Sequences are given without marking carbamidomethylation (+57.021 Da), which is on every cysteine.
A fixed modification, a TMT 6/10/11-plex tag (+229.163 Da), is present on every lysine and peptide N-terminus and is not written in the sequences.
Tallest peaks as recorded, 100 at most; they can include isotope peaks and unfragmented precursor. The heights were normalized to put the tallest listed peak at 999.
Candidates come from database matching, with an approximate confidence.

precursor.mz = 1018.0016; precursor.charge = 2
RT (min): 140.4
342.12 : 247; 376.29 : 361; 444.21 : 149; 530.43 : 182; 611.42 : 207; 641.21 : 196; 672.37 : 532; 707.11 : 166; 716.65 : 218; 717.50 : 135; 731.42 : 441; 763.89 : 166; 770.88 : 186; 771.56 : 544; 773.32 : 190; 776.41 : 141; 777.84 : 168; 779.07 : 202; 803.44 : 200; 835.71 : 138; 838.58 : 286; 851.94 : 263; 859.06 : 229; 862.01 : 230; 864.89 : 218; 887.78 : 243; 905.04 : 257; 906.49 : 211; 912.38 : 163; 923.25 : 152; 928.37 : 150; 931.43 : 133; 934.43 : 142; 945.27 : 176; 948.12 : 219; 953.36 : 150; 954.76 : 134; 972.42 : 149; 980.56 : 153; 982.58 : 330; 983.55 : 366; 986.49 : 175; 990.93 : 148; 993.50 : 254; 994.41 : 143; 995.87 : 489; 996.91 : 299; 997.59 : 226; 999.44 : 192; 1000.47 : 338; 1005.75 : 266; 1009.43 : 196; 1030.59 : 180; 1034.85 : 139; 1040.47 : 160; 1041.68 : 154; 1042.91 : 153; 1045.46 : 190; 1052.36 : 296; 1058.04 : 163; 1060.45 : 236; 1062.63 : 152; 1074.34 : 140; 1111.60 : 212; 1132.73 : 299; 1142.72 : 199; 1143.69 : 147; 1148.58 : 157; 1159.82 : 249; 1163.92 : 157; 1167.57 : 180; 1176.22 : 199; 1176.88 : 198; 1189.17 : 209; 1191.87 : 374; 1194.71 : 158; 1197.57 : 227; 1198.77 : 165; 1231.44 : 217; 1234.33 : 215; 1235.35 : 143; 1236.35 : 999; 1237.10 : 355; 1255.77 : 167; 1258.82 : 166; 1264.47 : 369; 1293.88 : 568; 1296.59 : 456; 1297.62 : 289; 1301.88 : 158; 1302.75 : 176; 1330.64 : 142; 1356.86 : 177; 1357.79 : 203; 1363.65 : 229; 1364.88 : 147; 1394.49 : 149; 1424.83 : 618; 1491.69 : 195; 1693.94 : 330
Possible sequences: {"VDIDVPDVDVQGPDWH": 0.99}
Calculated mass: 2033.9897 Da
Error: -0.5 ppm
Bond coverage: 10 of 15
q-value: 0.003
Protein: Neuroblast differentiation-associated protein AHNAK (AHNAK, Q09666)
Fragment matches: 342.12 is y2, 444.21 is b2, 611.42 is y5, 672.37 is b4, 771.56 is b5, 838.58 is y7, 953.36 is y8, 983.55 is b7, 1052.36 is y9, 1167.57 is y10, 1197.57 is b9, 1264.47 is y11, 1296.59 is b10, 1297.62 is b10 isotope, 1363.65 is y12, 1424.83 is b11, 1693.94 is b14

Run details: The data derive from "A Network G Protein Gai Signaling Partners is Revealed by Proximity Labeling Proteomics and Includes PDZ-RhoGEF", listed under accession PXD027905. The sample originates from Homo sapiens. Reduction with DTT, chloroacetamide alkylation, trypsin digestion, C18 desalting, TMT10plex labeling, pooled, high-pH reversed-phase fractionation into 8 fractions; nano-LC C18 50 cm, Orbitrap Fusion, multinotch SPS-MS3 quantitation. The proteins were cleaved with trypsin. Instrument: Orbitrap Fusion (fragmentation by CID). Fragment m/z values are accurate only to about 0.5.